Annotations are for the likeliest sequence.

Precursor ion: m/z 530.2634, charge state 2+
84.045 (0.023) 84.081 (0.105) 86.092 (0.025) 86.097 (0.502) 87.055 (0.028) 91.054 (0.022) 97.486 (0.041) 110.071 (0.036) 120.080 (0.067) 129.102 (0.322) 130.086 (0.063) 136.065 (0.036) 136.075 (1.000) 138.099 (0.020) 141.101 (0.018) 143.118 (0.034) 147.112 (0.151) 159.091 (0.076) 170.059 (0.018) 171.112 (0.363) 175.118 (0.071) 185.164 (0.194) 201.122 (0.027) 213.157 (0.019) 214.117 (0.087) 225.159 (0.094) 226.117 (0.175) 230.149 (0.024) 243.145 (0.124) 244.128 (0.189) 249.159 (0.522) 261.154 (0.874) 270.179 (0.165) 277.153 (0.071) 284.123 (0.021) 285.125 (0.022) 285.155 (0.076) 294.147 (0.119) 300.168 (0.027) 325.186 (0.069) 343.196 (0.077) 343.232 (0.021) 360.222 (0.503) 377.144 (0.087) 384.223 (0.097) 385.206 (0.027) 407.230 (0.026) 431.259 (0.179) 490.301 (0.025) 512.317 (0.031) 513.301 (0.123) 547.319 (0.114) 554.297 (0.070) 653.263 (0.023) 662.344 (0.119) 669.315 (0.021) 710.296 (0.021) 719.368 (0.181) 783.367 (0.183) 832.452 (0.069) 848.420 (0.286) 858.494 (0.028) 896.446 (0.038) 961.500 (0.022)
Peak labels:
84.081	imm(K-NH3)
86.097	imm(L/I)
87.055	imm(N)
120.080	imm(F)
129.102	y1-H2O
130.086	y1-NH3
136.075	imm(Y)
147.112	y1
230.149	y2-CH4SO
249.159	a2
277.153	b2
294.147	y2
343.232	y3-CH4SO
377.144	internal NDF
407.230	y3
490.301	y4-CH4SO
554.297	y4
719.368	y6-CH4SO
783.367	y6
832.452	y7-CH4SO
896.446	y7
Likeliest peptide: YLNDFLM(ox)K
How sure: very strong
Modifications: oxidation on M7
Molecular formula: C49H74N10O14S
Mass error: +1.5 ppm
Matched intensity: 44%
Cleavages seen: 6 of 7
From protein: Aromatic amino acid aminotransferase 2 (ARO9, P38840)
Position in protein: 291-298
Precursor neutral mass: 1058.512 Da

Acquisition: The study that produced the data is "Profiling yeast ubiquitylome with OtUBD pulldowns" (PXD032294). Sample origin: Saccharomyces cerevisiae. Experimental condition: material: whole cell lysate, affinity pulldown eluate; medium: YPD; time: mid-exponential phase. enzyme=trypsin. The mass spectrometer was Q Exactive.